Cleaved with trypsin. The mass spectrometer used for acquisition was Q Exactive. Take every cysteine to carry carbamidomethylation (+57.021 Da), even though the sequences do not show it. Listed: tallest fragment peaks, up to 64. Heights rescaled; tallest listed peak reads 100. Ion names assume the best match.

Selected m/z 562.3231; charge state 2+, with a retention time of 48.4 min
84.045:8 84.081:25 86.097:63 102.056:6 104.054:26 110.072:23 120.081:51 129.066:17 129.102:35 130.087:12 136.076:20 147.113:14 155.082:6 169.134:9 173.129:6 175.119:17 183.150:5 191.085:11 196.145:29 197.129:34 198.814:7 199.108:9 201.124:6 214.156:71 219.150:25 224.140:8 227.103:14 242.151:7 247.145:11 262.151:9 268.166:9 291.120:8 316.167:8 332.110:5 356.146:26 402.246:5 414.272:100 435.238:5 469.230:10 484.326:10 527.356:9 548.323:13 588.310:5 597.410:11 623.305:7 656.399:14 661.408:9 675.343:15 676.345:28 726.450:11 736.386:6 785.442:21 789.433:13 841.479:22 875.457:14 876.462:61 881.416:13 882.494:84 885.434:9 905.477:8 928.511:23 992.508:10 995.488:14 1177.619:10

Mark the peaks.
E-H2O immonium at 84.05, K-NH3 immonium at 84.08, L/I immonium at 86.10, E immonium at 102.06, y1-H2O at 129.10, y1-NH3 at 130.09, y1 at 147.11, a2 at 214.16, b2-H2O at 224.14, b2 at 242.15, int. IPG at 268.17, int. PEE at 356.15, y4 at 414.27, int. IPEE at 469.23, y5 at 527.36, int. PEEIPG at 623.31, y6 at 656.40, y7 at 785.44, y8 at 882.49

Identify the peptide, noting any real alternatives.
- QIPEEIPGLK [secure, 99%]

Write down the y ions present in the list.
y1, y4, y5, y6, y7 and y8.

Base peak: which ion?
The signal at m/z 414.272 corresponds to y4, namely the last 4 residues (PGLK), charge 1+.

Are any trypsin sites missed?
Missed sites: 0.